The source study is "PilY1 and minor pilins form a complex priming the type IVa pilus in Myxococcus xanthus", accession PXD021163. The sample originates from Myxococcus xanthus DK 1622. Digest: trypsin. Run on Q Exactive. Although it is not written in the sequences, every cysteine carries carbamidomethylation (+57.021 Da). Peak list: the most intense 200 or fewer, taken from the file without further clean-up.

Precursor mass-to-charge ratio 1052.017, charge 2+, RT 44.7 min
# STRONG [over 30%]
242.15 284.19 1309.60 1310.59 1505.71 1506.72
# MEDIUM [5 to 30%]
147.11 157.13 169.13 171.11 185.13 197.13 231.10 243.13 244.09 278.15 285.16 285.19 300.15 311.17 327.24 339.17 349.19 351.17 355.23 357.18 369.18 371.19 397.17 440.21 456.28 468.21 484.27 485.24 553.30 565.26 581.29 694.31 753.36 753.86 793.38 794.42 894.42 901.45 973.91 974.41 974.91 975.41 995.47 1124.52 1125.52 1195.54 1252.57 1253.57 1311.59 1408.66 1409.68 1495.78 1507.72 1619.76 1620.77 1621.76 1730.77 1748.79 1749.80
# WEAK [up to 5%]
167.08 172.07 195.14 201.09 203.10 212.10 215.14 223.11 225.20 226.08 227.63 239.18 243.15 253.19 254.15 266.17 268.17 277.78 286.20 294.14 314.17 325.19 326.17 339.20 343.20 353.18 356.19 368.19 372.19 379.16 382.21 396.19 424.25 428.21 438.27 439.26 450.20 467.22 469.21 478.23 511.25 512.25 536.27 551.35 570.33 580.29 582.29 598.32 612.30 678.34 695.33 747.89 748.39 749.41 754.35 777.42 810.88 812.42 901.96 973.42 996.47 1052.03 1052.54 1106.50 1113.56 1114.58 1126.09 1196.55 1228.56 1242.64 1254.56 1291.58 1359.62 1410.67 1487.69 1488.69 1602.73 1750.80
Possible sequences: {"GLAIENPVGGAETTVESEAMK": "99%"}
Mods: none
Intensity explained: 73%
Protein match: Peptidase M1 membrane alanine aminopeptidase domain-containing protein (MXAN_3159, Q1D7L1)
Residues whose order the peaks leave open: G1-L2
Assignments: 147.11 = y1, 157.13 = int LA-CO, 169.13 = int PV-CO, 171.11 = b2, 185.13 = int LA, 197.13 = int PV, 201.09 = int AE, 203.10 = int TT, 212.10 = int NP, 215.14 = int IE-CO, 226.08 = int EN-H2O, 231.10 = int ET, 242.15 = b3, 243.13 = int IE, 243.15 = b3 13C, 244.09 = int EN, 254.15 = int PVG, 278.15 = y2, 285.16 = int VGGA, 311.17 = int NPV, 314.17 = int AIE, 327.24 = a4, 339.17 = int IEN-H2O, 349.19 = y3, 355.23 = b4, 357.18 = int IEN, 368.19 = int NPVG, 382.21 = int PVGGA, 428.21 = int AIEN, 440.21 = int ENPV, 456.28 = a5, 478.23 = y4, 484.27 = b5, 511.25 = int PVGGAE, 565.26 = y5, 570.33 = a6, 581.29 = b6-NH3, 582.29 = b6-NH3 13C, 598.32 = b6, 678.34 = b7-NH3, 694.31 = y6, 753.36 = y15++, 753.86 = y15++ 13C, 777.42 = b8-NH3, 793.38 = y7, 894.42 = y8, 995.47 = y9, 1106.50 = y10-H2O, 1124.52 = y10, 1125.52 = y10 13C, 1195.54 = y11, 1196.55 = y11 13C, 1252.57 = y12, 1253.57 = y12 13C, 1291.58 = y13-H2O, 1309.60 = y13, 1310.59 = y13 13C, 1311.59 = y13 13C2, 1408.66 = y14, 1487.69 = y15-H2O, 1488.69 = y15-H2O 13C, 1505.71 = y15, 1506.72 = y15 13C, 1507.72 = y15 13C2, 1602.73 = y16-NH3, 1619.76 = y16, 1620.77 = y16 13C, 1621.76 = y16 13C2, 1730.77 = y17-H2O, 1748.79 = y17, 1749.80 = y17 13C, 1750.80 = y17 13C2